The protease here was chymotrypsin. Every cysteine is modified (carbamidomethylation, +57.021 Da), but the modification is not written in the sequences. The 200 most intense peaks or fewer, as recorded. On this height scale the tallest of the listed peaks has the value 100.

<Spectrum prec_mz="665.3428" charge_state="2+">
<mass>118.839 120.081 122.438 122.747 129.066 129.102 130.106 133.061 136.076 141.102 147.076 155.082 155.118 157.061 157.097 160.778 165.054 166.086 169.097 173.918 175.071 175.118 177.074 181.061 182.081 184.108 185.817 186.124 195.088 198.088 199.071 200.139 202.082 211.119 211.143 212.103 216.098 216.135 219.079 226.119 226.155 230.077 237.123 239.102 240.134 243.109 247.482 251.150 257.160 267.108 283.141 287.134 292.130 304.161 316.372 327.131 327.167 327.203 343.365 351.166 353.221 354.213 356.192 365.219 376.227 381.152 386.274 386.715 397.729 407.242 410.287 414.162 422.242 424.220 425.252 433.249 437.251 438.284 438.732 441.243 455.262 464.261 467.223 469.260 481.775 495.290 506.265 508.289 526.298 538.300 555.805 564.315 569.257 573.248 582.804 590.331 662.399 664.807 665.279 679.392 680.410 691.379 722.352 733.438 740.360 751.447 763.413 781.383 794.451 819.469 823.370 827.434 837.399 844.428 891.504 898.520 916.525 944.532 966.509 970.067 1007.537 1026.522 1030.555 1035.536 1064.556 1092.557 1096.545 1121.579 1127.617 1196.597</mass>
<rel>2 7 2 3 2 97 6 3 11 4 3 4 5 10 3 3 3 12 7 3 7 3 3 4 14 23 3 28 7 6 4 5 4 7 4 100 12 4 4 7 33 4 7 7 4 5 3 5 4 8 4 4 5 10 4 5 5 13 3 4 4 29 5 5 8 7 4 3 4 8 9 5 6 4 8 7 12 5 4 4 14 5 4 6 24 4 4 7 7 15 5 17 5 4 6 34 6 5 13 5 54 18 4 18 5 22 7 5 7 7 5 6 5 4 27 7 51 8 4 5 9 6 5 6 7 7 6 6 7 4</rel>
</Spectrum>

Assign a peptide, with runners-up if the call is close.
{"SDPNPKTPAGKAF": "99%"}

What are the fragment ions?
Imm-F = 120.081, y1 = 166.086, a2 = 175.071, y2 = 237.123, y3 = 365.219, b4 = 414.162, y4 = 422.242, y11-NH3++ = 555.805, y11++ = 564.315, b12++ = 582.804, y6 = 590.331, y7 = 691.379, b7-H2O = 722.352, b7 = 740.360, y8 = 819.469, y9-H2O = 898.520, y9 = 916.525, y10 = 1030.555, y11 = 1127.617

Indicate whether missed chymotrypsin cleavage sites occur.
The peptide contains none.